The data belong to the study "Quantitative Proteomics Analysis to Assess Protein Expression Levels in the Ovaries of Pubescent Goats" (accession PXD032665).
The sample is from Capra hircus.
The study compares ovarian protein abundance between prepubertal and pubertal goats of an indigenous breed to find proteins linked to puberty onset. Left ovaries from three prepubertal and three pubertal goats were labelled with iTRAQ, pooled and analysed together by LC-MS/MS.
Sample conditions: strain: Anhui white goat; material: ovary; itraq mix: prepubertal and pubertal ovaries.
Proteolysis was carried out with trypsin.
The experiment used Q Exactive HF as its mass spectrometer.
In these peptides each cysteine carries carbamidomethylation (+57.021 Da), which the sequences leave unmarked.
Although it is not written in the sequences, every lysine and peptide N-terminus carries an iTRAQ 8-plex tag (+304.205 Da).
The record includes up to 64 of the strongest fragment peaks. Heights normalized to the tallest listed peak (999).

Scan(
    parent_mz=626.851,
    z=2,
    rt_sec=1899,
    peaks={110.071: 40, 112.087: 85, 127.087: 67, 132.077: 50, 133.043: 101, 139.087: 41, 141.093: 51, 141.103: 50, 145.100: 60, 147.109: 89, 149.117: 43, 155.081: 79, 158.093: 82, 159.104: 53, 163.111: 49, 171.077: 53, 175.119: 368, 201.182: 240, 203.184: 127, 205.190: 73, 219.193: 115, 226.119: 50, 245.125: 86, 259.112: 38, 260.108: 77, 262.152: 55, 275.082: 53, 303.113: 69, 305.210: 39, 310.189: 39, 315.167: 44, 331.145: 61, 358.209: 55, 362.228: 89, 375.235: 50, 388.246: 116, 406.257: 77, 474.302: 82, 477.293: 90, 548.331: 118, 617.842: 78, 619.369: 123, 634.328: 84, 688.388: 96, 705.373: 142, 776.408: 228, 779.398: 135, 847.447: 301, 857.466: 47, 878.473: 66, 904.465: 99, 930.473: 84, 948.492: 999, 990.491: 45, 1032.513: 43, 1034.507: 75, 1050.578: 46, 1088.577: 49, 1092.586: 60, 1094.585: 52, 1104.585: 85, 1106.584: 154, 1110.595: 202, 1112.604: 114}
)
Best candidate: TAAACVLSR
Chance of being right: 99%
Intensity explained: 39%
Cleavages seen: 8 of 8
Precursor neutral mass: 1251.687 Da
Order taken from the database: none
Assigned peaks:
ion	m/z
y1	175.119
y2	262.152
y3	375.235
y4	474.302
y5	634.328
y6	705.373
y7	776.408
y8	847.447
b1	406.257
b2	477.293
b3	548.331
b4	619.369
b5	779.398
b6	878.473
y1-NH3	158.093
y2-NH3	245.125
y3-NH3	358.209
p-H2O(2+)	617.842
internal AAC	303.113
internal ACV	331.145
immonium R-NH3	112.087
immonium C(cam)	133.043
intact tag	305.210